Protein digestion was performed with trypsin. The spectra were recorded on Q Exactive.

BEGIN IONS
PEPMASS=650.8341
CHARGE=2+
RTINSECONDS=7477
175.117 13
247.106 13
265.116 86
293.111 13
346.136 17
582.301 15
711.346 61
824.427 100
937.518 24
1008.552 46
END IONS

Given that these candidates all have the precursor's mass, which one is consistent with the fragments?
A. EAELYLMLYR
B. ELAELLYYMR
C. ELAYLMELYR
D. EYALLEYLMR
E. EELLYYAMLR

The answer is EYALLEYLMR, option D. Compare the matched b and y ions: 2 for A, 1 for B, 3 for C, 7 for D and 1 for E.

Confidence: confident
Assigned peaks: 175.117 = y1, 265.116 = a2, 293.111 = b2, 346.136 = b3-H2O, 582.301 = y4, 711.346 = y5, 824.427 = y6, 937.518 = y7, 1008.552 = y8